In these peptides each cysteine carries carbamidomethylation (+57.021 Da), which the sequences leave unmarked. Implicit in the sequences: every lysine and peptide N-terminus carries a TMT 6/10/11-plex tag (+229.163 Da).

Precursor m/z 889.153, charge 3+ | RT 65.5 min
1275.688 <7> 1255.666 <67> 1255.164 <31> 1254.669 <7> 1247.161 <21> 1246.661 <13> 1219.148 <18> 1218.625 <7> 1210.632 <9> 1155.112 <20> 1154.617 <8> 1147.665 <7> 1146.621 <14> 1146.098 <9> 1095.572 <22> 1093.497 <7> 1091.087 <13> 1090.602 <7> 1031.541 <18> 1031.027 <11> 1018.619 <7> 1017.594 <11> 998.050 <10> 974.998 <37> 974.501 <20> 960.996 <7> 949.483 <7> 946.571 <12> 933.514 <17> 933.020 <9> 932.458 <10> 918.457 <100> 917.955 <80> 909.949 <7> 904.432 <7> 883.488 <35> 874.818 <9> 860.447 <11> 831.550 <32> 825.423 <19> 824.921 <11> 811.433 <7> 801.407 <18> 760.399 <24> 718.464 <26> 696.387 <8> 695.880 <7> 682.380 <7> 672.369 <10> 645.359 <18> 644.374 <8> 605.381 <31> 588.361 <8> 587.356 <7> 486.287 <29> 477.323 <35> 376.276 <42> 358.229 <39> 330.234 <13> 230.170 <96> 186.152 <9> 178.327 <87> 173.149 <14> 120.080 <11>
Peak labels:
* 230.170 = cleaved tag
* 330.234 = a1
* 358.229 = b1
* 376.276 = y1
* 477.323 = y2
* 486.287 = b2
* 588.361 = y3-NH3
* 605.381 = y3
* 644.374 = a3
* 645.359 = b6++
* 672.369 = b3
* 695.880 = b7++
* 696.387 = b7++ iso1
* 718.464 = y4
* 760.399 = b8++
* 801.407 = b4
* 824.921 = b9++
* 825.423 = b9++ iso1
* 831.550 = y5
* 860.447 = b10++
* 883.488 = p-NH3+++
* 917.955 = b11++
* 918.457 = b11++ iso1
* 932.458 = b5
* 933.020 = y12++
* 933.514 = y12++ iso1
* 946.571 = y6
* 974.501 = b12++
* 974.998 = b12++ iso1
* 1017.594 = y7
* 1031.027 = b13++
* 1090.602 = y14++
* 1146.098 = y15-NH3++
* 1154.617 = y15++
* 1155.112 = y15++ iso1
* 1275.688 = y9
Call: QQWEMKTEEADLLQTK 99%
Monoisotopic mass: 2664.4401 Da
Explained intensity: 66%
Protein's organism: Homo sapiens
Order taken from the database: none

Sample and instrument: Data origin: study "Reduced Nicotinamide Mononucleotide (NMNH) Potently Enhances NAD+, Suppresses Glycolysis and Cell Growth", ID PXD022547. Taxonomy: Homo sapiens. For digestion, trypsin was used. The spectra come from Orbitrap Fusion Lumos, and fragmentation was by HCD.